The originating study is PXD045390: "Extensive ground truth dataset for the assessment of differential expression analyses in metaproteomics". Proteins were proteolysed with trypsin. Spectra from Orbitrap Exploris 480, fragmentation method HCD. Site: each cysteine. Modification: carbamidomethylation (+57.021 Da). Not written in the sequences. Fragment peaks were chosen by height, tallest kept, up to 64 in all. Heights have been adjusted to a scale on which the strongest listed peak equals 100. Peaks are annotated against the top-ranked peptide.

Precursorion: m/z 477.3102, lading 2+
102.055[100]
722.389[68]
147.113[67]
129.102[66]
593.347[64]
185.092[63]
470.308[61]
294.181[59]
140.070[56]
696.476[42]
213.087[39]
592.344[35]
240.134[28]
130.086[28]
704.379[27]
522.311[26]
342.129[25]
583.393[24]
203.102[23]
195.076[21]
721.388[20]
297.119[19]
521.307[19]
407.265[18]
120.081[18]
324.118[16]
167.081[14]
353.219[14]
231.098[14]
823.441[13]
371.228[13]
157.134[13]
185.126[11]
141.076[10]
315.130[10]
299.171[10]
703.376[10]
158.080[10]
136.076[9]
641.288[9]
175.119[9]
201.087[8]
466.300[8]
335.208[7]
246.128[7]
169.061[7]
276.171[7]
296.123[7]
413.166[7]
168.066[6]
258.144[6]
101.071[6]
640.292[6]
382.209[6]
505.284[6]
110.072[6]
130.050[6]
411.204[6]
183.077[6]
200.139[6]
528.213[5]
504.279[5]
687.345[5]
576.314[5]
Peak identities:
175.119,y1 +R
470.308,y4 +PVV
583.393,y5 +L
696.476,y6 +L
258.144,b2 +EK
371.228,b3 +L
240.134,b2-H2O
353.219,b3-H2O
466.300,b4-H2O
102.055,a1
Candidate: EKLLPVVR (very high, 99%)
Mods: none
Chemical formula: C44H80N12O11
Calculated mass: 952.6070 Da
Error: -1.2 ppm
Intensity explained: 23%
Bonds covered: 4 of 7
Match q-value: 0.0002
Another precursor seems to contribute: ETEANLFK (2+), giving y1 147.113, b2 231.098, y2 294.181, y3 407.265, y4 521.307, y5 592.344, y6 721.388